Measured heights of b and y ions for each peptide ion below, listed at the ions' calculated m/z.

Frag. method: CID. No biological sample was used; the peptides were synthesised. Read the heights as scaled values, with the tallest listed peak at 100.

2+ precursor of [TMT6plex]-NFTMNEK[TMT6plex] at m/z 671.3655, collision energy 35
(344.2131; 73) <b1+>
(375.7045; 4) <y4++>
(376.2757; 82) <y1+>
(491.2816; 52) <b2+>
(499.7625; 1) <y6++>
(505.3183; 28) <y2+>
(592.3292; 61) <b3+>
(619.3613; 60) <y3+>
(723.3697; 29) <b4+>
(750.4017; 64) <y4+>
(837.4127; 31) <b5+>
(851.4494; 100) <y5+>
(966.4553; 64) <b6+>
(998.5178; 70) <y6+>

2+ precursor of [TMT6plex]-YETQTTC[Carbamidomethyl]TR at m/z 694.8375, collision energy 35
(276.1666; 4) <y2+>
(436.1973; 8) <y3+>
(522.2761; 100) <b2+>
(537.2449; 17) <y4+>
(623.3238; 17) <b3+>
(638.2927; 15) <y5+>
(751.3824; 37) <b4+>
(766.3512; 10) <y6+>
(852.4301; 23) <b5+>
(867.3989; 79) <y7+>
(953.4777; 17) <b6+>
(996.4415; 2) <y8+>
(1113.5084; 8) <b7+>
(1214.5560; 8) <b8+>

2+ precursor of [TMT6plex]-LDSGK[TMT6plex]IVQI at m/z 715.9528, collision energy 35
(343.2543; 12) <b1+>
(458.2812; 36) <b2+>
(480.2999; 16) <b5++>
(536.8420; 25) <b6++>
(545.3132; 4) <b3+>
(586.3762; 51) <b7++>
(602.3347; 4) <b4+>
(650.4055; 100) <b8++>
(829.5709; 3) <y5+>
(886.5923; 4) <y6+>
(959.5926; 3) <b5+>
(973.6243; 32) <y7+>
(1072.6766; 5) <b6+>
(1088.6512; 12) <y8+>
(1171.7451; 5) <b7+>

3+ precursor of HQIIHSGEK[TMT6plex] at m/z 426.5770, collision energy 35
(253.1628; 1) <y2++>
(266.1248; 11) <b2+>
(315.1795; 45) <b5++>
(325.1895; 10) <y4++>
(358.6956; 28) <b6++>
(376.2757; 26) <y1+>
(379.2088; 8) <b3+>
(387.2063; 6) <b7++>
(393.7190; 16) <y5++>
(450.2610; 7) <y6++>
(451.7276; 9) <b8++>
(492.2929; 30) <b4+>
(505.3183; 13) <y2+>
(506.8031; 36) <y7++>
(562.3398; 100) <y3+>
(570.8323; 41) <y8++>
(629.3518; 13) <b5+>
(649.3718; 46) <y4+>
(786.4307; 2) <y5+>

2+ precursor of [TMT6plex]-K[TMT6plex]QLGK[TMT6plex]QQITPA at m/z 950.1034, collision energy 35
(587.4281; 4) <b1+>
(621.9287; 3) <b5++>
(685.9580; 10) <b6++>
(715.4867; 4) <b2+>
(749.9872; 33) <b7++>
(806.5293; 56) <b8++>
(828.5707; 3) <b3+>
(857.0532; 100) <b9++>
(885.5922; 3) <b4+>
(905.5795; 3) <b10++>
(1071.6360; 3) <y8+>
(1184.7201; 1) <y9+>
(1242.8501; 2) <b5+>
(1312.7786; 3) <y10+>
(1370.9087; 1) <b6+>

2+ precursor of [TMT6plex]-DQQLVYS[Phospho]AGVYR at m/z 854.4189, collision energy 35
(338.1823; 10) <y2+>
(345.1971; 33) <b1+>
(437.2507; 7) <y3+>
(448.1891; 4) <y7++>
(473.2557; 40) <b2+>
(494.2722; 21) <y4+>
(497.7233; 3) <y8++>
(554.2654; 2) <y9++>
(565.3093; 100) <y5+>
(601.3143; 22) <b3+>
(618.2946; 12) <y10++>
(682.3239; 13) <y11++>
(714.3984; 53) <b4+>
(732.3076; 56) <y6+>
(813.4668; 98) <b5+>
(895.3710; 14) <y7+>
(976.5301; 40) <b6+>
(994.4394; 18) <y8+>
(1107.5234; 13) <y9+>
(1143.5284; 5) <b7+>
(1214.5656; 3) <b8+>
(1235.5820; 7) <y10+>
(1271.5870; 3) <b9+>
(1363.6406; 8) <y11+>
(1370.6555; 9) <b10+>
(1533.7188; 14) <b11+>

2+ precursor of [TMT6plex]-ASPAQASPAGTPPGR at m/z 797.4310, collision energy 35
(301.2073; 25) <b1+>
(329.1932; 3) <y3+>
(388.2393; 48) <b2+>
(420.2221; 1) <y9++>
(426.2459; 48) <y4+>
(455.7407; 3) <y10++>
(485.2921; 2) <b3+>
(527.2936; 4) <y5+>
(556.3292; 15) <b4+>
(584.3151; 10) <y6+>
(603.8149; 1) <y13++>
(647.3309; 3) <y14++>
(655.3522; 4) <y7+>
(684.3878; 37) <b5+>
(752.4050; 52) <y8+>
(755.4249; 37) <b6+>
(839.4370; 36) <y9+>
(842.4570; 48) <b7+>
(910.4741; 33) <y10+>
(1010.5468; 12) <b9+>
(1038.5327; 14) <y11+>
(1067.5682; 11) <b10+>
(1109.5698; 8) <y12+>
(1168.6160; 60) <b11+>
(1206.6226; 100) <y13+>
(1293.6545; 44) <y14+>
(1419.7429; 6) <b14+>

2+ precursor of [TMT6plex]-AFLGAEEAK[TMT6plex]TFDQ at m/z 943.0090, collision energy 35
(301.2073; 2) <b1+>
(448.2757; 7) <b2+>
(561.3598; 6) <b3+>
(618.3813; 5) <b4+>
(688.4030; 9) <b9++>
(689.4184; 4) <b5+>
(738.9268; 7) <b10++>
(792.9090; 2) <y12++>
(812.4610; 10) <b11++>
(818.4610; 5) <b6+>
(867.4774; 2) <y5+>
(869.9744; 100) <b12++>
(947.5035; 1) <b7+>
(1018.5406; 2) <b8+>
(1067.5570; 3) <y7+>
(1196.5996; 2) <y8+>
(1267.6367; 2) <y9+>
(1324.6582; 7) <y10+>
(1437.7423; 3) <y11+>
(1584.8107; 3) <y12+>